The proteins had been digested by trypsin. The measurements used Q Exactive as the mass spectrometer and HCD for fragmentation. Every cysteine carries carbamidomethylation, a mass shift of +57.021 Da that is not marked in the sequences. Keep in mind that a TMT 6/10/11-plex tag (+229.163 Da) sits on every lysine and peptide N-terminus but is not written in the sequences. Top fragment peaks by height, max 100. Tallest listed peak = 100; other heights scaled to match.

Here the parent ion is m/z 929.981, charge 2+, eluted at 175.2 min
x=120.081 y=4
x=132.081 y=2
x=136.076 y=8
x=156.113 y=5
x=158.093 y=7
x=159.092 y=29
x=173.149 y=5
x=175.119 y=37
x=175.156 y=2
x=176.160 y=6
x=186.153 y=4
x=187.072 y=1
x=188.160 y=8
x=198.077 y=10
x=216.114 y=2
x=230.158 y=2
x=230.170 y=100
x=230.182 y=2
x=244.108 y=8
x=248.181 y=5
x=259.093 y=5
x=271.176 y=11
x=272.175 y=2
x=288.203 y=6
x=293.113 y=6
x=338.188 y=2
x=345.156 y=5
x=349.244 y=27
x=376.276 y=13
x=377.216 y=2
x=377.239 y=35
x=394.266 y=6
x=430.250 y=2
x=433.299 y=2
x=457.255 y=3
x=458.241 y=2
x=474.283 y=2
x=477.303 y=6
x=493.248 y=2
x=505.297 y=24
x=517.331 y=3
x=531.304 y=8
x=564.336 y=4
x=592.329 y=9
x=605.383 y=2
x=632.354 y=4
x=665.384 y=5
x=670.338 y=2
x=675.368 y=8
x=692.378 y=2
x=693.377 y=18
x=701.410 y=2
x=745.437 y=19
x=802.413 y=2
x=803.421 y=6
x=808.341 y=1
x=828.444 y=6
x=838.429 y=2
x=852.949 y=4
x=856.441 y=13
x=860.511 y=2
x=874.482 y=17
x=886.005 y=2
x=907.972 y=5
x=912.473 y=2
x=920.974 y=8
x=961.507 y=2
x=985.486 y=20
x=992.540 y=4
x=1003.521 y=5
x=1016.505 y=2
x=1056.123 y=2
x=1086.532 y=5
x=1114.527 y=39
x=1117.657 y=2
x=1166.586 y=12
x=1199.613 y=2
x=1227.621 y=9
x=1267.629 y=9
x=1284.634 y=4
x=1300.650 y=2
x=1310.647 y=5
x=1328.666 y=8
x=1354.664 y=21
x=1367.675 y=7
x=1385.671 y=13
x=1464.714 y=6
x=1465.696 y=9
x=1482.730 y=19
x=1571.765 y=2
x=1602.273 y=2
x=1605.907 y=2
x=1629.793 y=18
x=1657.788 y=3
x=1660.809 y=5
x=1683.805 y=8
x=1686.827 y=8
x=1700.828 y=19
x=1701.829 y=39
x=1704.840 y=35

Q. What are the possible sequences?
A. FQSTYEELTGWLR, probability 99%

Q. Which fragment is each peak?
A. F immonium = 120.081, Y immonium = 136.076, y1-NH3 = 158.093, W immonium = 159.092, y1 = 175.119, int. GW-CO = 216.114, cleaved tag = 230.170, int. GW = 244.108, int. EE = 259.093, y2-NH3 = 271.176, y2 = 288.203, int. YE = 293.113, int. TGW = 345.156, a1 = 349.244, b1 = 377.239, y3-NH3 = 457.255, int. LTGW = 458.241, y3 = 474.283, a2 = 477.303, b2 = 505.297, y4 = 531.304, a3 = 564.336, b3 = 592.329, y5 = 632.354, a4 = 665.384, b4-H2O = 675.368, b4 = 693.377, y6 = 745.437, a5 = 828.444, b5-H2O = 838.429, b5 = 856.441, y7 = 874.482, p-H2O^2 = 920.974, b6 = 985.486, y8 = 1003.521, a7 = 1086.532, b7 = 1114.527, y9 = 1166.586, a8 = 1199.613, b8 = 1227.621, y10 = 1267.629, b9-H2O = 1310.647, b9 = 1328.666, y11 = 1354.664, b10-H2O = 1367.675, b10 = 1385.671, y12-H2O = 1464.714, y12-NH3 = 1465.696, y12 = 1482.730, b11 = 1571.765

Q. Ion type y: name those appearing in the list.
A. y1, y2, y3, y4, y5, y6, y7, y8, y9, y10, y11 and y12.

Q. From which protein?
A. Microtubule-actin cross-linking factor 1, isoforms 6/7 (MACF1, O94854), residues 1694 to 1706.

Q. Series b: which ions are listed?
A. b1, b2, b3, b4, b5, b6, b7, b8, b9, b10 and b11.